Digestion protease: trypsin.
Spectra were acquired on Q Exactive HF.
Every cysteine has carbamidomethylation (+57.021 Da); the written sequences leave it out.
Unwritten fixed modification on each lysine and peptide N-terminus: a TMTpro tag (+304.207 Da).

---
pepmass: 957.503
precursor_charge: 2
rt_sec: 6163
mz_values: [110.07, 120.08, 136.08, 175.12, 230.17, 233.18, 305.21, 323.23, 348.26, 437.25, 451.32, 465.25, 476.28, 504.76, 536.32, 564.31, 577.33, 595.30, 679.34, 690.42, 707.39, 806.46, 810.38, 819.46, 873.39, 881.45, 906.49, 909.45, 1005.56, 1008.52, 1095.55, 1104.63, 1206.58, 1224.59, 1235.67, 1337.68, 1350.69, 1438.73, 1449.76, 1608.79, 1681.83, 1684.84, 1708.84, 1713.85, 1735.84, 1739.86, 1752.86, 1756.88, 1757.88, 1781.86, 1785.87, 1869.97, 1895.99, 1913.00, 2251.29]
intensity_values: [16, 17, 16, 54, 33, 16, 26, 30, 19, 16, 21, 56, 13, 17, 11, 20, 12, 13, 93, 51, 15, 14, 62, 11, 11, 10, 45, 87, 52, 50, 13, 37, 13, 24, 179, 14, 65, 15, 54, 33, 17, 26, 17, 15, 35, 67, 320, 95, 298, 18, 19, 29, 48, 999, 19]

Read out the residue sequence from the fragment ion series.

Taking the precursor at m/z 957.503 with its charge of 2+, we get a neutral mass of 1912.991 Da.

y series, read from the C-terminus, beginning at water plus a proton (19.018):
y1 175.12: +156.10 = R
y? 476.28: +301.16 = residues not identified by this step
y? 577.33: +101.05 = T
y? 690.42: +113.09 = L/I
y? 819.46: +129.04 = E
y? 906.49: +87.03 = S
y? 1005.56: +99.07 = V
y? 1104.63: +99.07 = V
y? 1235.67: +131.04 = M
y? 1350.69: +115.02 = D
y? 1449.76: +99.07 = V
Subtracting the last y ion from MH+: 464.24 = C(+57.02) with the terminal +304.21

b-ion series, N-terminus onward, starting at 1.007 (a proton):
b1 465.25: +464.24 = C(+57.02) with the terminal +304.21
b2 564.31: +99.06 = V
b3 679.34: +115.03 = D
b4 810.38: +131.04 = M
b5 909.45: +99.07 = V
b6 1008.52: +99.07 = V
b7 1095.55: +87.03 = S
b8 1224.59: +129.04 = E
b9 1337.68: +113.09 = L/I
b10 1438.73: +101.05 = T

That gives CVDMVVSELT[gap 301.16]R; these steps do not settle the rest. Leu and Ile weigh the same, so both are written L.

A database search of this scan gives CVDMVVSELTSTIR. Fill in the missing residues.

301.16 Da is STI, whose residues add up to 301.164.
Its calculated mass is 1912.992 Da, and the precursor gives 1912.991.

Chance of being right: 0.99
Ions assigned: 1235.67 = y11, 679.34 = b3, 909.45 = b5, 1350.69 = y12, 810.38 = b4, 465.25 = b1, 175.12 = y1, 1449.76 = y13, 1005.56 = y9, 690.42 = y6, 1008.52 = b6, 906.49 = y8, 1104.63 = y10, 1608.79 = b12-H2O, 305.21 = tag ion, 1224.59 = b8, 564.31 = b2, 437.25 = a1, 1438.73 = b10, 1337.68 = b9, 476.28 = y4, 1095.55 = b7, 1206.58 = b8-H2O, 577.33 = y5, 536.32 = a2, 819.46 = y7, 881.45 = a5